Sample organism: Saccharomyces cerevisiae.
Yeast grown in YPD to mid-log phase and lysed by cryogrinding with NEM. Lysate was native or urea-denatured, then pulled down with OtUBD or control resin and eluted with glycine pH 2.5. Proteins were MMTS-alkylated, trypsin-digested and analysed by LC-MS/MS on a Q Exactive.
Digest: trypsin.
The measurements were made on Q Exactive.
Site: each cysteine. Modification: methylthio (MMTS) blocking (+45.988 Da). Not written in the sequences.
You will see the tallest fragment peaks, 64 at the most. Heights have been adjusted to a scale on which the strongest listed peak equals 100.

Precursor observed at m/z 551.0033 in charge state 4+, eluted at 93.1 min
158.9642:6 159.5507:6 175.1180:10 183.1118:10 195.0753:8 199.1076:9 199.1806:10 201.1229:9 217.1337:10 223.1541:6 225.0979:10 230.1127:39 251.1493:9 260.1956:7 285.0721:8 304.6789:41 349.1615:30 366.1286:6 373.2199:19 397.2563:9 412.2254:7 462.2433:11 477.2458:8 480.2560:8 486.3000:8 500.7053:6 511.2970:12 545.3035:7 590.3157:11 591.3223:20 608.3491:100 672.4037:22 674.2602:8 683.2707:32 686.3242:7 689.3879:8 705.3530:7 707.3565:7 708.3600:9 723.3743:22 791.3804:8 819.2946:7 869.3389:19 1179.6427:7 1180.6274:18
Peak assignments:
y(2) 260.1956
y(3) 397.2563
y(4) 511.2970
y(5) 608.3491
y(5)^2+ 304.6789
y(6) 723.3743
b(2) 230.1127
b(4) 480.2560
b(8)^2+ 500.7053
b(11)^2+ 683.2707
y(5)-17 591.3223
b(4)-18 462.2433
b(11)-18^2+ 674.2602
internal IH-28 223.1541
internal HS 225.0979
internal IH 251.1493
internal PNH 349.1615
internal YSD 366.1286
Peptide call: TQIHSHFCYSDLDPNHIK (prob. 99%)
Theoretical neutral mass: 2199.9830 Da
Mass error: +0.5 ppm
Intensity explained: 58%
Backbone bonds with an ion: 9 of 17
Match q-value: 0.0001
Protein match: 5-methyltetrahydropteroyltriglutamate--homocysteine methyltransferase (MET6, P05694)
Location: 650-667